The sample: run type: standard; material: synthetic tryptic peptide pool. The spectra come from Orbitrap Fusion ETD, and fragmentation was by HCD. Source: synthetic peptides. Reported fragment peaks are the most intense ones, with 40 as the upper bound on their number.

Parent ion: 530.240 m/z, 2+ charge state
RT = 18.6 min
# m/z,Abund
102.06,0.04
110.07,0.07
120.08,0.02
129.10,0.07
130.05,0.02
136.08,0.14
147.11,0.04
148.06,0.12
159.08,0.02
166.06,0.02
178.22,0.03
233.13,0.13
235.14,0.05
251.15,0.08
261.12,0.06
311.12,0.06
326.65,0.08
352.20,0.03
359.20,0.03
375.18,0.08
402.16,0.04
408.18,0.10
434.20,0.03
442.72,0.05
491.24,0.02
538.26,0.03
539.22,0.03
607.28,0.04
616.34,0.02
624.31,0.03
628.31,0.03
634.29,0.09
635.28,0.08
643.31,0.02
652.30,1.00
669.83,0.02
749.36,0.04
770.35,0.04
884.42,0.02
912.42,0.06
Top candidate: IHTGENPYE
Certainty: high
Formula: C46H66N12O17
Calculated monoisotopic mass: 1058.4669 Da
Observed mass: 1058.465 Da
Termini: one end was not made by the enzyme
Residues the ladder does not order: I1-H2, G4-E5
Assigned peaks: y1 (148.06), y2 (311.12), y3 (408.18), b2 (251.15), b3 (352.20), b5 (538.26), b6 (652.30), b6 2+ (326.65), b7 (749.36), b7 2+ (375.18), b8 (912.42), y1-H2O (130.05), b6-H2O (634.29), b6-NH3 (635.28), a6 (624.31), a8 (884.42), int(TG) (159.08), int(PY-CO) (233.13), int(PY) (261.12), int(TGEN) (402.16), immonium E (102.06), immonium H (110.07), immonium Y (136.08)